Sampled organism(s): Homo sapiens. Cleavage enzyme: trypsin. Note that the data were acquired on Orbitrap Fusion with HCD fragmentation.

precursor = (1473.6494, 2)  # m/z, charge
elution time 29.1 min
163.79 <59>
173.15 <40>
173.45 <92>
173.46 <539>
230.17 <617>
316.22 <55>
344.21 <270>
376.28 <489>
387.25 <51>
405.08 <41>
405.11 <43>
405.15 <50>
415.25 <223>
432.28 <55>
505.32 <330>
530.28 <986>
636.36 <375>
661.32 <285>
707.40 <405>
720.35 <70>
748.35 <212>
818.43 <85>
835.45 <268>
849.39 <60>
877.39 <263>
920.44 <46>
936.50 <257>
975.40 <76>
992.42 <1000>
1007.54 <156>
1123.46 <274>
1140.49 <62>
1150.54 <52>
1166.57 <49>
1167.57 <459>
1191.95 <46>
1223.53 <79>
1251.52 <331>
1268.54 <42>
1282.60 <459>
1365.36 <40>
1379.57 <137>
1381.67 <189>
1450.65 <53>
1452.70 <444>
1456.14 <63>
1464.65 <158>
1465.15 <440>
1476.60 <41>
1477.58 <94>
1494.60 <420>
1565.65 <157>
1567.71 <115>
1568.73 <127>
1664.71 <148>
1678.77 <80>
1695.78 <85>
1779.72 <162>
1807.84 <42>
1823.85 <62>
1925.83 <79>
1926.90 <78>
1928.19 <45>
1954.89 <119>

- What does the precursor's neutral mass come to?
  A neutral mass of 2945.284 Da follows from (m/z − 1.00728) × 2.

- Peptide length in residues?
  It contains 22 residues.

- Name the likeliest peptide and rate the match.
  (+229.16)-NADMSEDMQQDAVDC(+57.02)ATQAMEK(+229.16)
Confidence: 99%

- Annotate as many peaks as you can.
  y1 376.28, y2 505.32, y3 636.36, y4 707.40, y5 835.45, y6 936.50, y7 1007.54, y8 1167.57, y9 1282.60, y10 1381.67, y11 1452.70, y12 1567.71, y13 1695.78, y14 1823.85, y15 1954.89, b1 344.21, b2 415.25, b3 530.28, b4 661.32, b5 748.35, b6 877.39, b7 992.42, b8 1123.46, b9 1251.52, b10 1379.57, b11 1494.60, b12 1565.65, b13 1664.71, b14 1779.72, y5-NH3 818.43, y8-NH3 1150.54, y13-NH3 1678.77, b7-NH3 975.40, b11-H2O 1476.60, b11-NH3 1477.58, a1 316.22, a2 387.25, a5 720.35, a6 849.39, a9 1223.53, precursor-H2O^2+ 1464.65, precursor-NH3^2+ 1465.15, ADMS internal 405.15, intact tag 230.17

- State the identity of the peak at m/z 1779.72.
  m/z 1779.72 corresponds to b14, i.e. the first 14 residues (NADMSEDMQQDAVD), charge 1+.

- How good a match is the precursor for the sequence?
  Calculated m/z: 1473.6531; error: -2.5 ppm.

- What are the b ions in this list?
  b1, b2, b3, b4, b5, b6, b7, b8, b9, b10, b11, b12, b13 and b14.

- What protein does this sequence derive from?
  Dynein light chain 2, cytoplasmic (DYNLL2, Q96FJ2), residues 10 to 31.